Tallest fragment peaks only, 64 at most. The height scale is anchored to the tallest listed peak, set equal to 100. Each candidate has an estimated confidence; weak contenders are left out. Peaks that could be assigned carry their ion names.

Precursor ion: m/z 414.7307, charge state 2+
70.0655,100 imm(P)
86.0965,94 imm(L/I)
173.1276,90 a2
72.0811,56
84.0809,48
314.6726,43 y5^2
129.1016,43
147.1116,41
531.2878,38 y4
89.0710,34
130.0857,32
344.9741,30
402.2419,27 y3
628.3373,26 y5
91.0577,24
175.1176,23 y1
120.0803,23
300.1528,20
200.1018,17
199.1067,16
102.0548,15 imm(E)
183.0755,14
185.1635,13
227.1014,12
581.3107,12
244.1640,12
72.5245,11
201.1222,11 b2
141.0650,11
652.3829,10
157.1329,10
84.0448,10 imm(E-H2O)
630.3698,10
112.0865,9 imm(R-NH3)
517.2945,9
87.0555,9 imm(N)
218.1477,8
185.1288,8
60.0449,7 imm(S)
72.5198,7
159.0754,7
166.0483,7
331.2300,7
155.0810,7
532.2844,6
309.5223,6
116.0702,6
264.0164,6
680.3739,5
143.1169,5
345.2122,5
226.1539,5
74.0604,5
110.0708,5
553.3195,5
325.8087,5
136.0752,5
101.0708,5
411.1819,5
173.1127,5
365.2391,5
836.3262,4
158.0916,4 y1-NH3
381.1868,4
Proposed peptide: LSPENLR, 35%; else SLPEINR, 25%
Different peptides fit this precursor.
Measured neutral mass: 827.447 Da

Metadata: Organism: Nitrospira moscoviensis. The sample: run type: fraction series; strain: M-1; genome: NZ_CP011801.1; material: cells; medium: NOB mineral salts medium with nitrite; setting: membrane bioreactor, steady state; extract: soluble protein fraction, high pH reversed-phase fractionated; fraction: high pH fraction 2. The sample was digested using trypsin. Acquisition was done on Q Exactive.